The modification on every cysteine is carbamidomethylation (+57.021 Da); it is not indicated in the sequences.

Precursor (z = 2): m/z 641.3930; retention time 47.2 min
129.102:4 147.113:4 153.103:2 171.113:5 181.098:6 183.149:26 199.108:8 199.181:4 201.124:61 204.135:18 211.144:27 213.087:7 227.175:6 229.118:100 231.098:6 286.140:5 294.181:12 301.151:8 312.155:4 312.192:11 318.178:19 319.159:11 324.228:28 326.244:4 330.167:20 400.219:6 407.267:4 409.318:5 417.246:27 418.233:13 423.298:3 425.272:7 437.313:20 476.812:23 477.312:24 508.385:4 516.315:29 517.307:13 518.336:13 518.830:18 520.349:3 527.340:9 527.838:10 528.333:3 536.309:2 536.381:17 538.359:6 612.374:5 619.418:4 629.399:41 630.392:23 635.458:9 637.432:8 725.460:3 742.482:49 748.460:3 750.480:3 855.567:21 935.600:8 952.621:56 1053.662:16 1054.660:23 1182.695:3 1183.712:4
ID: VETPLLLVVNGK (99%)
PTMs: none | Formula: C59H104N14O17 | Calculated mass: 1280.7704 Da | Precursor mass error: +0.8 ppm | Share of listed intensity explained: 83% | Bond coverage: 10 of 11 | Neutral mass: 1280.771 Da
Peak labels:
m/z 147.113: y1
m/z 204.135: y2
m/z 318.178: y3
m/z 417.246: y4
m/z 516.315: y5
m/z 629.399: y6
m/z 742.482: y7
m/z 855.567: y8
m/z 952.621: y9
m/z 476.812: y9++
m/z 1053.662: y10
m/z 527.340: y10++
m/z 229.118: b2
m/z 330.167: b3
m/z 129.102: y1-H2O
m/z 301.151: y3-NH3
m/z 400.219: y4-NH3
m/z 612.374: y6-NH3
m/z 725.460: y7-NH3
m/z 935.600: y9-NH3
m/z 518.336: y10-H2O++
m/z 518.830: y10-NH3++
m/z 312.155: b3-H2O
m/z 748.460: b7-H2O
m/z 201.124: a2
m/z 171.113: internal-TP-CO
m/z 181.098: internal-TP-H2O
m/z 183.149: internal-PL-CO
m/z 199.108: internal-TP
m/z 199.181: internal-LL-CO
m/z 211.144: internal-PL
m/z 213.087: internal-ET-H2O
m/z 227.175: internal-LL
m/z 231.098: internal-ET
m/z 294.181: internal-TPL-H2O
m/z 312.192: internal-TPL
m/z 324.228: internal-PLL
m/z 326.244: internal-LLV
m/z 437.313: internal-PLLL
m/z 536.381: internal-PLLLV
m/z 477.312: y9++ isotope
m/z 527.838: y10++ isotope

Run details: This sample is of Homo sapiens origin. The enzyme used for digestion was trypsin. The spectra were recorded with HCD fragmentation.